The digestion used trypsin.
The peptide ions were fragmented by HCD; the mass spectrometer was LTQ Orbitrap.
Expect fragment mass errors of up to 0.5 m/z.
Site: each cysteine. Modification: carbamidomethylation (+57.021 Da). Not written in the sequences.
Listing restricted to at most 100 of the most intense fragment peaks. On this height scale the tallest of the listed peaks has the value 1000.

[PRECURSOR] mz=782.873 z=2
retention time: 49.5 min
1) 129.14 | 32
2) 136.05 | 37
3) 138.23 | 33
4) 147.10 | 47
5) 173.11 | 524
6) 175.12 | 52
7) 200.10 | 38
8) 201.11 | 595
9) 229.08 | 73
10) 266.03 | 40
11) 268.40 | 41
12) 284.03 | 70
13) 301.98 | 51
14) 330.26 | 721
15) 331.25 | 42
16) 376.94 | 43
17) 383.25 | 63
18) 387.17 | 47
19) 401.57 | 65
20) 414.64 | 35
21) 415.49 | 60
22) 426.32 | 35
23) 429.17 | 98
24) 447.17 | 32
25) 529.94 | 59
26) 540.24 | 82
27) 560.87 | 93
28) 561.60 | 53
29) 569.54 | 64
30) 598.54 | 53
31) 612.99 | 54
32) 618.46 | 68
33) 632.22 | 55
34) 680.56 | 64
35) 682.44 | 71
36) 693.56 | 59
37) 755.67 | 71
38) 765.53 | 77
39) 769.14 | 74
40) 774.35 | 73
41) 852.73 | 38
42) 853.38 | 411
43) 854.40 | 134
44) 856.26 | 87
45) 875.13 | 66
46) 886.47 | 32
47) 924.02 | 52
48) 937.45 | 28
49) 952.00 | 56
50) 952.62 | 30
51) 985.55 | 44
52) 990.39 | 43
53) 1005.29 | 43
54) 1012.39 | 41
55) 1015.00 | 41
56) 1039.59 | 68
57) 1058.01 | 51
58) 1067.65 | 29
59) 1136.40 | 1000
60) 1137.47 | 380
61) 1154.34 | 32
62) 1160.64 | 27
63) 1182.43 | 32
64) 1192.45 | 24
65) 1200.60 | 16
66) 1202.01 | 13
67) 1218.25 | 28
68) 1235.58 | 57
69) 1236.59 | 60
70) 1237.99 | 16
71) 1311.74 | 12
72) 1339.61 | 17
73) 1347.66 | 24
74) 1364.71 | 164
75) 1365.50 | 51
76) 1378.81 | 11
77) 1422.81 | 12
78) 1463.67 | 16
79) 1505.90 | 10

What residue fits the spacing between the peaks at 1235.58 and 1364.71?
Between the peaks lies a gap of 129.13, matching glutamate (E), for which the residue mass is 129.04.

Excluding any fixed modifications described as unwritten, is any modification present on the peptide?
Nope.

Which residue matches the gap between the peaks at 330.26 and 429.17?
With a residue mass of 99.07, valine (V) matches the gap of 98.91.

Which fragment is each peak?
y1 +K at 147.10 | y4 +TYE at 540.24 | y7 +PSE at 853.38 | y9 +AD at 1039.59 | y10 +P at 1136.40 | y11 +V at 1235.58 | y11²⁺ at 618.46 | y12 +E at 1364.71 | y13 +V at 1463.67 | b2 +TV at 201.11 | b3 +E at 330.26 | b4 +V at 429.17 | y1-H2O at 129.14 | y12-NH3 at 1347.66 | a2 at 173.11 | immonium Y at 136.05 | y7 iso1 at 854.40 | y10 iso1 at 1137.47

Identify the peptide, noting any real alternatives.
TVEVPADPSETYEK, 0.99